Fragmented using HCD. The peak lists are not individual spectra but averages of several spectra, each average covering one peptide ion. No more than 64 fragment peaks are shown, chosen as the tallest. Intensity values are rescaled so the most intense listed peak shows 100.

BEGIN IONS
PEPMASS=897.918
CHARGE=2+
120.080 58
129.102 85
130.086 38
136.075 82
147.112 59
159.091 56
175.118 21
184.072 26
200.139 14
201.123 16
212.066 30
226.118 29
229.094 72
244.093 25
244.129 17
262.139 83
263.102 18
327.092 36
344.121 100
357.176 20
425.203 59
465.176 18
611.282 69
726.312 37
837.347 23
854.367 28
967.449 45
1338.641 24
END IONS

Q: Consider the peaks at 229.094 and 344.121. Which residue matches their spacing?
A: Gap: 115.027 | Match: aspartate (D) | Residue mass: 115.027

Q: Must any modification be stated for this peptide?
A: Modifications to report: none.

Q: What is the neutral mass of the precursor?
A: 1793.821 Da [(m/z − 1.00728) × 2].

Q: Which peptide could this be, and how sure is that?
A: NNDLENKIQDWYDK
Chance of being right: 0.99

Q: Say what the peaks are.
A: y1 147.11, y2 262.14, y3 425.20, y4 611.28, y5 726.31, y6 854.37, y7 967.45, y10 1338.64, b2 229.09, b3 344.12, y1-H2O 129.10, y1-NH3 130.09, y2-H2O 244.13, y6-NH3 837.35, b2-NH3 212.07, b3-NH3 327.09, int(EN) 244.09, int(LEN) 357.18, int(DWY) 465.18, imm(Y) 136.08, imm(W) 159.09

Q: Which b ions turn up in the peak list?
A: b2 and b3.

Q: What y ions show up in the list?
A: y1, y2, y3, y4, y5, y6, y7 and y10.

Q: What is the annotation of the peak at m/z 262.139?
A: The ion observed at m/z 262.139 is y2. It represents the last 2 residues (DK), charge 1+.

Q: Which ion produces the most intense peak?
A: The ion at m/z 344.121 is b3, corresponding to the first 3 residues (NND), charge 1+.